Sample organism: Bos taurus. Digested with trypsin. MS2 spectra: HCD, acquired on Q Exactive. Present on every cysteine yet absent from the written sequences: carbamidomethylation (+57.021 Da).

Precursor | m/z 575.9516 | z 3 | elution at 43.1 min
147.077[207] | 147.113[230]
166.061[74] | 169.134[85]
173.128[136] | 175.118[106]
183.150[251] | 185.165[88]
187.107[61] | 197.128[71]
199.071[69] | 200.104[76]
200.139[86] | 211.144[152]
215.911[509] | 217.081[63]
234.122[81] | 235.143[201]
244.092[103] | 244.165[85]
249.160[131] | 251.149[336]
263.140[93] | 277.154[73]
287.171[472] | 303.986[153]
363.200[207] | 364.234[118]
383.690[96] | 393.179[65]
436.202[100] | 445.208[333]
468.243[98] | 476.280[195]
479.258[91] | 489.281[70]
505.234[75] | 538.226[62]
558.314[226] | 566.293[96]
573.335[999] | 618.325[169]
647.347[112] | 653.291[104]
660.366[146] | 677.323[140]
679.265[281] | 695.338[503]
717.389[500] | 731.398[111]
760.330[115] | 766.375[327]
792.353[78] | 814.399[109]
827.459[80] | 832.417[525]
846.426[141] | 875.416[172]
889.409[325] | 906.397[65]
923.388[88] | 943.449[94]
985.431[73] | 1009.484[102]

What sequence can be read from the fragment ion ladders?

At charge 3+, a precursor m/z of 575.9516 gives a neutral mass of 1724.833 Da.

y series, reading in from the C-terminus, initial value water plus a proton (19.018):
y1 175.118: +156.100 = R
y3 363.200: +188.082 = maybe S + T; order not shown
y4 476.280: +113.080 = L/I
y5 573.335: +97.055 = P
y6 660.366: +87.031 = S
y7 717.389: +57.023 = G
y8 832.417: +115.028 = D
From the final y ion to the full peptide (MH+): 893.42 = a stretch that the mass alone does not identify

From a start of one proton (1.007), the b ions read from the N-terminal end:
b2 251.149: +250.142 = maybe H + L/I; order not shown
b3 364.234: +113.085 = L/I
b4 479.258: +115.024 = D
b5 566.293: +87.035 = S
b6 695.338: +129.045 = E
b7 766.375: +71.037 = A

Between the cleavages of b 766.375 and y 832.417, by the precursor mass: 128.06 = Q

These steps get as far as [250.142 Da]LDSEAQDGSPL[188.082 Da]R, leaving the gaps open. Mass does not tell L from I, so L stands for either.

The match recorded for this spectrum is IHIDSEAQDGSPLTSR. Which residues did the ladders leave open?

IH weighs 250.143, for the gap of 250.142.
TS weighs 188.080, for the gap of 188.082.
Total: 1724.833 Da calculated, 1724.833 Da from the precursor.

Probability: 0.99
Peak annotations: 573.335 y5; 832.417 y8; 695.338 b6; 717.389 y7; 287.171 y5²⁺; 251.149 b2; 766.375 b7; 183.150 int PL-CO; 363.200 y3; 476.280 y4; 211.144 int PL; 660.366 y6; 677.323 b6-H2O; 364.234 b3; 814.399 y8-H2O; 175.118 y1; 244.092 int QD; 383.690 b7²⁺; 566.293 b5; 943.449 y9-NH3; 479.258 b4; 200.104 int AQ; 505.234 b9²⁺; 199.071 int SE-H2O; 217.081 int SE